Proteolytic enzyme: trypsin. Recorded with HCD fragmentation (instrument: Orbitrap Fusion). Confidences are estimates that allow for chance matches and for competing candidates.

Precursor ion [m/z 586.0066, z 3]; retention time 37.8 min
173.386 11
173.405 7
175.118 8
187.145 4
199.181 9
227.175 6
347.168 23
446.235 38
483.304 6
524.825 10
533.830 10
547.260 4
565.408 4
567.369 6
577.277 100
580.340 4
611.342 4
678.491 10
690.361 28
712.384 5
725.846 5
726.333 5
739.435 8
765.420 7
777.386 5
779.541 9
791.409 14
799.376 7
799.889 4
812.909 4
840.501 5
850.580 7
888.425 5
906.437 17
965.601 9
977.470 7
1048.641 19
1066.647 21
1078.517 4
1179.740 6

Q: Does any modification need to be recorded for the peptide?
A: No, none.

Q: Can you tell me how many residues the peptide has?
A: The peptide has 16 residues.

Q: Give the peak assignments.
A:
y1	175.118
y3	347.168
y4	446.235
y5	577.277
y6	690.361
y7	791.409
y8	906.437
y9	977.470
y10	1078.517
y14++	765.420
b2	227.175
b5	565.408
b6	678.491
b7	779.541
b8	850.580
b9	965.601
b9++	483.304
b10	1066.647
b10++	533.830
b11	1179.740
y8-H2O	888.425
b10-H2O	1048.641
b10-H2O++	524.825
a2	199.181
parent-NH3+++	580.340
int PLLTAD	611.342

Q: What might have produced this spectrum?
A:
#1 LLKPLLTADTIMVGDR (confident, 99%)